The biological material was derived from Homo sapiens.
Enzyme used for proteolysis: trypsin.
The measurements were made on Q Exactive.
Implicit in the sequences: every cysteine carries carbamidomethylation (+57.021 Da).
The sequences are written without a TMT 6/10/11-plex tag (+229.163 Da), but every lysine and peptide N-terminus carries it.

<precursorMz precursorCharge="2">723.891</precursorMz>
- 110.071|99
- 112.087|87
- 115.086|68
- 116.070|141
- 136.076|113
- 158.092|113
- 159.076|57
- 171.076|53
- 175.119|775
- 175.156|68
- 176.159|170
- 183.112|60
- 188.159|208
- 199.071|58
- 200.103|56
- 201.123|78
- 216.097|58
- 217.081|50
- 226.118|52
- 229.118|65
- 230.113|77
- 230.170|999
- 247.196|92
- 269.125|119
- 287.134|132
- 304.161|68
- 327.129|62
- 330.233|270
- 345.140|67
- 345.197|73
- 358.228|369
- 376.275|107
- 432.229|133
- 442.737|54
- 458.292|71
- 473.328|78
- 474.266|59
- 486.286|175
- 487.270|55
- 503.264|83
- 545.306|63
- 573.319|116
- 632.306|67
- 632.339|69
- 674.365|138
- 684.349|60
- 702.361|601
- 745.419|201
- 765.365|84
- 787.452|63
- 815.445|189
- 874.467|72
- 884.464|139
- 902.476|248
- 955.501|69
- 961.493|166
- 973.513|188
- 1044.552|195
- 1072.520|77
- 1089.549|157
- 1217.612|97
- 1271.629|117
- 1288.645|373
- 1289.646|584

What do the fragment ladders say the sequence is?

From precursor m/z 723.891 and charge 2+, the neutral mass comes to 1445.767 Da.

The y series is read from the C-terminus and starts from water plus a proton (19.018):
y1 175.119: +156.101 = R
y2 304.161: +129.042 = E
y4 474.266: +170.105 = maybe A + V, or G + L/I; order not shown
y5 545.306: +71.040 = A
y6 632.339: +87.033 = S
y7 745.419: +113.080 = L/I
y8 874.467: +129.048 = E
y9 961.493: +87.026 = S
y10 1089.549: +128.056 = Q
Difference between MH+ and the last y ion: 357.23 = Q with the terminal +229.16

b ions, from the N-terminus, starting at a proton (1.007):
b1 358.228: +357.221 = Q with the terminal +229.16
b2 486.286: +128.058 = Q
b3 573.319: +87.033 = S
b4 702.361: +129.042 = E
b5 815.445: +113.084 = L/I
b6 902.476: +87.031 = S
b7 973.513: +71.037 = A
b8 1044.552: +71.039 = A
Last b ion to MH+ minus water: 384.21 = unidentified residues

Between the cleavages of b 1044.552 and y 304.161, by the precursor mass: 99.07 = V

Spectrum assigned to QQSEISAAVER (calc. 1445.768 Da). The masses do not tell L from I, so that choice is not read from the ladders.

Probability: 99%
Explained peaks: 112.087: R-NH3 immonium; 158.092: y1-NH3; 159.076: int(SA); 175.119: y1; 183.112: int(IS-H2O); 199.071: int(SE-H2O); 201.123: int(IS); 216.097: int(QS); 217.081: int(SE); 229.118: int(VE); 230.113: int(SAA); 230.170: tag ion; 287.134: y2-NH3; 304.161: y2; 327.129: int(QSE-H2O); 330.233: a1; 345.140: int(QSE); 358.228: b1; 458.292: a2; 474.266: y4; 486.286: b2; 545.306: y5; 573.319: b3; 632.339: y6; 674.365: a4; 684.349: b4-H2O; 702.361: b4; 745.419: y7; 787.452: a5; 815.445: b5; 874.467: y8; 884.464: b6-H2O; 902.476: b6; 955.501: b7-H2O; 961.493: y9; 973.513: b7; 1044.552: b8; 1072.520: y10-NH3; 1089.549: y10